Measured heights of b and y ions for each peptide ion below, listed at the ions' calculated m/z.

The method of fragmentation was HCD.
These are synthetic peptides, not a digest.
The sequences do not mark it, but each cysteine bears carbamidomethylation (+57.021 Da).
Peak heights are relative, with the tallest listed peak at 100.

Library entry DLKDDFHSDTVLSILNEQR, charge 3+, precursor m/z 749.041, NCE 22
175.1190, 11.3 y1
229.1183, 9.7 b2
303.1775, 12.1 y2
330.1772, 3.4 y5^2
357.2133, 2.1 b3
386.7192, 3.8 y6^2
430.2352, 5.1 y7^2
432.2201, 9.6 y3
436.2009, 13.8 b7^2
472.2402, 2.7 b4
479.7169, 8.6 b8^2
486.7773, 14.0 y8^2
537.2303, 17.5 b9^2
546.2631, 73.1 y4
587.2672, 15.0 b5
587.7542, 30.5 b10^2
637.2884, 84.5 b11^2
659.3471, 92.6 y5
693.8304, 100.0 b12^2
734.3356, 4.8 b6
737.3464, 58.0 b13^2
756.3943, 4.0 y13^2
772.4312, 37.1 y6
793.8885, 39.6 b14^2
829.9285, 20.0 y14^2
850.4305, 40.7 b15^2
859.4632, 96.7 y7
871.3945, 3.6 b7
887.4420, 2.6 y15^2
907.4520, 9.7 b16^2
944.9554, 10.5 y16^2
971.9733, 11.7 b17^2
972.5472, 63.8 y8
1009.0029, 7.7 y17^2
1036.0026, 5.6 b18^2
1172.6633, 3.9 y10
1273.5696, 6.8 b11
1287.6903, 3.2 y11
1374.7223, 4.9 y12
1386.6536, 3.0 b12

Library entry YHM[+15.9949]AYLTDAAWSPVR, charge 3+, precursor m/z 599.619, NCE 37
175.1190, 24.7 y1
186.1237, 2.2 y3^2
274.1874, 1.6 y2
301.1295, 27.8 b2
322.6794, 1.6 y5^2
341.6363, 2.1 b5^2
371.2401, 38.7 y3
448.1649, 17.9 b3
448.7022, 1.6 b7^2
458.2722, 84.2 y4
506.2157, 2.2 b8^2
519.2020, 29.9 b4
541.7342, 1.3 b9^2
644.3515, 100.0 y5
682.2654, 35.5 b5
715.3886, 44.6 y6
786.4257, 24.0 y7
795.3494, 21.3 b6
896.3971, 1.6 b7
901.4526, 20.7 y8
1002.5003, 8.2 y9
1011.4241, 10.0 b8
1082.4612, 5.6 b9
1153.4983, 1.7 b10

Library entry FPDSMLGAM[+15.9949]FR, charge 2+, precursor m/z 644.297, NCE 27
175.1190, 5.8 y1
245.1284, 15.1 b2
322.1874, 3.5 y2
360.1554, 17.0 b3
447.1874, 11.8 b4
469.2228, 1.8 y3
540.2599, 7.5 y4
570.7625, 100.0 y10^2
578.2279, 8.3 b5
597.2814, 73.5 y5
691.3120, 11.6 b6
710.3654, 45.5 y6
748.3334, 1.6 b7
819.3705, 1.0 b8
841.4059, 18.2 y7
928.4379, 29.4 y8
1043.4648, 34.6 y9
1140.5176, 9.9 y10

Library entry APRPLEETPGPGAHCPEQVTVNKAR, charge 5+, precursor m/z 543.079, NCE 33
169.0972, 3.4 b2
175.1190, 10.2 y1
244.6506, 4.3 y4^2
246.1561, 9.1 y2
268.1712, 1.5 b5^2
294.1848, 3.4 y5^2
325.1983, 12.3 b3
332.6925, 15.8 b6^2
344.7086, 13.4 y6^2
374.2510, 9.3 y3
381.2156, 4.6 y10^3
394.2429, 6.1 y7^2
397.2138, 25.0 b7^2
434.5592, 1.7 y11^3
447.7376, 22.1 b8^2
458.2722, 6.5 y8^2
480.2455, 4.6 y12^3
488.2939, 42.6 y4
503.9245, 2.5 y13^3
522.7935, 4.4 y9^2
535.3351, 29.5 b5
555.2826, 50.4 y15^3
571.3198, 35.2 y10^2
574.2898, 34.7 y16^3
587.3624, 34.2 y5
599.6177, 2.4 b17^3
606.6407, 100.0 y17^3
640.3232, 6.2 y18^3
651.3351, 17.7 y11^2
664.3777, 53.6 b6
688.4100, 68.7 y6
719.8646, 13.2 y12^2
783.8939, 8.3 y14^2
787.4785, 28.6 y7
793.4203, 71.8 b7
832.4203, 13.0 y15^2
860.9310, 23.4 y16^2
894.4680, 25.5 b8
909.4574, 10.1 y17^2
915.5370, 13.6 y8
1044.5796, 3.5 y9
1141.6324, 11.7 y10

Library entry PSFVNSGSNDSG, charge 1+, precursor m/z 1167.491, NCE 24
332.1605, 13.6 b3
431.2289, 22.7 b4
545.2719, 55.5 b5
623.2267, 26.9 y7
632.3038, 36.5 b6
689.3253, 15.4 b7
737.2697, 98.0 y8
776.3574, 17.6 b8
836.3381, 27.4 y9
890.4003, 27.2 b9
983.4065, 21.9 y10
1005.4272, 100.0 b10
1092.4592, 42.3 b11

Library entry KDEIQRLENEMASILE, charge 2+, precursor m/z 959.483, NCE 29
148.0604, 6.4 y1
244.1292, 4.6 b2
261.1445, 28.3 y2
374.2286, 2.4 y3
486.2558, 2.6 b4
614.3144, 3.9 b5
628.3175, 13.5 b10^2
663.3382, 2.3 y6
693.8377, 17.0 b11^2
729.3563, 44.1 b12^2
770.4155, 5.4 b6
772.8723, 100.0 b13^2
829.4143, 80.3 b14^2
883.4996, 4.3 b7
885.9564, 62.5 b15^2
1012.5422, 11.0 b8
1126.5851, 6.0 b9
1255.6277, 7.3 b10
1386.6682, 5.5 b11
1457.7053, 3.8 b12

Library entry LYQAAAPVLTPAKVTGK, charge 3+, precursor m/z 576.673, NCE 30
147.1128, 12.5 y1
204.1343, 5.5 y2
277.1547, 29.8 b2
305.1819, 7.4 y3
350.7213, 20.9 y7^2
401.2451, 7.1 y8^2
404.2504, 4.2 y4
405.2133, 17.2 b3
457.7871, 3.1 y9^2
476.2504, 6.5 b4
507.3213, 2.0 y10^2
532.3453, 2.6 y5
555.8477, 100.0 y11^2
591.3663, 21.1 y12^2
603.3824, 2.2 y6
618.3246, 7.4 b6
662.4034, 37.7 y14^2
700.4352, 50.2 y7
715.3774, 3.3 b7
726.4327, 22.8 y15^2
801.4828, 23.7 y8
807.9643, 3.0 y16^2
914.5670, 20.6 y9
1013.6354, 5.3 y10
1110.6881, 41.4 y11
1181.7252, 5.4 y12

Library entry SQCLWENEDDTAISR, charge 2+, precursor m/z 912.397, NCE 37
175.1190, 24.5 y1
216.0979, 94.4 b2
262.1510, 36.6 y2
375.2350, 15.8 y3
376.1285, 82.2 b3
446.2722, 16.2 y4
489.2126, 6.3 b4
547.3198, 96.3 y5
662.3468, 60.2 y6
675.2919, 5.8 b5
777.3737, 35.9 y7
804.3345, 4.8 b6
906.4163, 23.9 y8
1020.4592, 75.4 y9
1149.5018, 91.8 y10
1335.5812, 100.0 y11
1448.6652, 29.3 y12
1608.6959, 12.3 y13

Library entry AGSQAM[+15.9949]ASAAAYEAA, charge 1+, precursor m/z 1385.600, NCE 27
415.1936, 19.3 b5
562.2290, 28.5 b6
633.2661, 58.0 b7
720.2981, 60.0 b8
791.3352, 74.9 b9
862.3723, 100.0 b10
933.4095, 92.2 b11
1096.4728, 39.1 b12
1225.5154, 51.5 b13
1296.5525, 40.3 b14

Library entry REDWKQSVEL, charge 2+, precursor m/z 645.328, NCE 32
132.1019, 9.2 y1
261.1445, 15.5 y2
286.1510, 8.4 b2
358.1797, 4.2 b5^2
401.1779, 100.0 b3
422.2090, 29.3 b6^2
465.7250, 42.4 b7^2
515.2593, 33.7 b8^2
579.7805, 40.8 b9^2
587.2573, 72.8 b4
703.3985, 4.1 y6
715.3522, 81.5 b5
843.4108, 45.8 b6
889.4778, 7.8 y7
930.4428, 20.1 b7
1029.5112, 26.7 b8
1158.5538, 4.2 b9

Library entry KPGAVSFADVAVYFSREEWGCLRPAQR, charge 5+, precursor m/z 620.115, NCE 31
175.1190, 4.8 y1
226.1550, 1.5 b2
283.1765, 0.5 b3
344.1949, 1.1 b7^2
354.2136, 2.1 b4
379.7134, 1.9 b8^2
437.2269, 8.2 b9^2
453.2820, 4.6 b5
471.2674, 2.9 y4
479.2560, 1.5 y8^2
486.7611, 4.0 b10^2
519.9283, 0.8 y12^3
540.3140, 8.8 b6
548.9390, 6.6 y13^3
571.8138, 0.5 b12^2
572.2957, 6.9 y9^2
597.9618, 25.1 y14^3
636.8170, 1.3 y10^2
652.3162, 80.8 y15^3
685.3390, 72.7 y16^3
687.3824, 15.7 b7
701.3383, 1.6 y11^2
709.0181, 100.0 y17^3
742.0408, 16.3 y18^3
758.4196, 6.0 b8
780.3832, 23.9 y19^3
804.0622, 7.1 y20^3
873.4465, 30.1 b9
972.5149, 4.6 b10
1027.5049, 0.5 y16^2
1043.5520, 5.7 b11
1142.6205, 1.1 b12

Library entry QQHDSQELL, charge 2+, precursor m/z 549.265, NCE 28
132.1019, 29.0 y1
245.1860, 34.8 y2
362.6541, 13.7 b6^2
394.1833, 4.2 b3
427.1754, 60.0 b7^2
483.7174, 14.4 b8^2
509.2103, 3.1 b4
596.2423, 9.2 b5
724.3009, 16.9 b6
853.3435, 100.0 b7
966.4276, 21.4 b8

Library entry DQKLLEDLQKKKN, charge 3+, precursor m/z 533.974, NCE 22
133.0608, 50.8 y1
244.0928, 46.3 b2
261.1557, 7.0 y2
323.2057, 4.2 y5^2
372.1878, 7.2 b3
379.7478, 88.4 y6^2
389.2507, 4.9 y3
437.2613, 34.4 y7^2
485.2718, 9.4 b4
501.7826, 8.9 y8^2
517.3456, 7.0 y4
558.3246, 35.9 y9^2
614.8666, 76.6 y10^2
645.4042, 4.7 y5
670.3826, 15.1 b11^2
678.9141, 100.0 y11^2
727.3985, 11.8 b6
734.4301, 43.5 b12^2
842.4254, 22.6 b7